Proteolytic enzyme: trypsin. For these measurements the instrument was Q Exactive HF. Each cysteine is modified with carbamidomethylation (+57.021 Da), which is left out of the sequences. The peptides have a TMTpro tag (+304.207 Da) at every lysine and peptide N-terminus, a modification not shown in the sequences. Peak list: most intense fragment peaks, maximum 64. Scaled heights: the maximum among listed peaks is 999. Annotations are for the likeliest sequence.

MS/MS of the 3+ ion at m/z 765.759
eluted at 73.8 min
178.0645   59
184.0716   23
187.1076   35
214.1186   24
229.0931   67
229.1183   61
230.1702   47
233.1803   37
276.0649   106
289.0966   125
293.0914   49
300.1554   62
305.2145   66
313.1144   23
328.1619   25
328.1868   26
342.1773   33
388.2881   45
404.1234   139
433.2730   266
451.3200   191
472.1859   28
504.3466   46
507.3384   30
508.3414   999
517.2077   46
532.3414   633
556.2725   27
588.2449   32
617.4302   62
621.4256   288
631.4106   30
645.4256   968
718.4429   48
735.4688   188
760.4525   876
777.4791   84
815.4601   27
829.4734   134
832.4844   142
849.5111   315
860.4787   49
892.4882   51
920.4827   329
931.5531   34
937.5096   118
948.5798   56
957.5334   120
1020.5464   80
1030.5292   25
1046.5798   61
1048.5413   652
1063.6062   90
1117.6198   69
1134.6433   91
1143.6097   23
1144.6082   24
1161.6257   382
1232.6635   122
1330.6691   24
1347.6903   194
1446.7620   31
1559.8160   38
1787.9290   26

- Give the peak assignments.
  y1 +K at 451.3200; y2 +G at 508.3414; y3 +L at 621.4256; y4 +N at 735.4688; y5 +N at 849.5111; y6 +V at 948.5798; y7 +D at 1063.6062; y8 +A at 1134.6433; b1 +Q at 433.2730; b2 +V at 532.3414; b3 +I at 645.4256; b4 +D at 760.4525; b5 +C at 920.4827; b6 +Q at 1048.5413; b7 +L at 1161.6257; b8 +A at 1232.6635; b9 +D at 1347.6903; b10 +V at 1446.7620; b13 +NNL at 1787.9290; y4-NH3 at 718.4429; y5-NH3 at 832.4844; y6-NH3 at 931.5531; y7-NH3 at 1046.5798; y8-NH3 at 1117.6198; b6-H2O at 1030.5292; b7-H2O at 1143.6097; b7-NH3 at 1144.6082; b9-NH3 at 1330.6691; a2 at 504.3466; a3 at 617.4302; a5 at 892.4882; a6 at 1020.5464; int VN at 214.1186; int NN at 229.0931; int ID at 229.1183; int DC at 276.0649; int CQ at 289.0966; int LAD at 300.1554; int VNN at 328.1619; int VID at 328.1868; int NNL at 342.1773; int DCQ at 404.1234; int IDCQ at 517.2077; intact tag at 305.2145

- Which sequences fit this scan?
  QVIDCQLADVNNLGK 0.99

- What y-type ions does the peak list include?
  y1, y2, y3, y4, y5, y6, y7 and y8.